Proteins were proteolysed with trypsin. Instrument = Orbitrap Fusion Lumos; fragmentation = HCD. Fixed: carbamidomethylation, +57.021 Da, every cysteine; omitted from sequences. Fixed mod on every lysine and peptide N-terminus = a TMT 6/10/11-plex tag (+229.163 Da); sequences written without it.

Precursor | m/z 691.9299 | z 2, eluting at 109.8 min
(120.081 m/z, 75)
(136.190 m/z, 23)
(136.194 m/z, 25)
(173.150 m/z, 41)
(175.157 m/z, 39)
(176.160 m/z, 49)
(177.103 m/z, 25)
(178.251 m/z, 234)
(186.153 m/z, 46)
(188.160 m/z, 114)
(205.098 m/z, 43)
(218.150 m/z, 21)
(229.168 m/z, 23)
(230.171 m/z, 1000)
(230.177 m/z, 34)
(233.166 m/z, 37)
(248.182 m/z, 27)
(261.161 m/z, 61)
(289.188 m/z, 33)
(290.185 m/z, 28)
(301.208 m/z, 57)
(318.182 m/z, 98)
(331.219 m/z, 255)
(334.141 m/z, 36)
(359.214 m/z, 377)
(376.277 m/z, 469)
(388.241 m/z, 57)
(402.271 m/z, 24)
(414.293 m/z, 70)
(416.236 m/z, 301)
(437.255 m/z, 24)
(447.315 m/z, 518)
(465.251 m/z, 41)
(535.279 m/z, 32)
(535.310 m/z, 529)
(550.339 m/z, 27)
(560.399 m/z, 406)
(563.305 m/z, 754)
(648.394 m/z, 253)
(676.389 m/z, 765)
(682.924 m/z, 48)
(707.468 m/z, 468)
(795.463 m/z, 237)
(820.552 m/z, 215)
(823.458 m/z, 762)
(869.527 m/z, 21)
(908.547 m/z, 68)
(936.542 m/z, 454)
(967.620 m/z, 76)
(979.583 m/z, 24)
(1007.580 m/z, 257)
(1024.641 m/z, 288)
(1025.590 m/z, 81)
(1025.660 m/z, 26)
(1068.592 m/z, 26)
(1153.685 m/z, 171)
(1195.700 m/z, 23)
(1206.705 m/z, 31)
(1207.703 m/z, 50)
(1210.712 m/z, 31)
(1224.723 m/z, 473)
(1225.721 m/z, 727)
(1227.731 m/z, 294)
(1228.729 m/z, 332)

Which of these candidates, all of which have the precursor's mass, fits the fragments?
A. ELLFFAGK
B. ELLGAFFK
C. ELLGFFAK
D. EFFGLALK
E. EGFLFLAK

E

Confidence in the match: 99%
Matched peaks:
* 230.171 = whole tag
* 676.389 = b4+
* 823.458 = b5+
* 563.305 = b3+
* 535.310 = a3+
* 447.315 = y2+
* 376.277 = y1+
* 707.468 = y4+
* 936.542 = b6+
* 560.399 = y3+
* 359.214 = b1+
* 416.236 = b2+
* 1024.641 = y7+
* 1007.580 = b7+
* 331.219 = a1+
* 648.394 = a4+
* 795.463 = a5+
* 820.552 = y5+
* 318.182 = int(GFL)
* 967.620 = y6+
* 120.081 = immonium F
* 908.547 = a6+
* 261.161 = int(FL)
* 388.241 = a2+
* 682.924 = p-H2O++
* 205.098 = int(GF)
* 465.251 = int(GFLF)
* 233.166 = int(FL-CO)
* 177.103 = int(GF-CO)
* 979.583 = a7+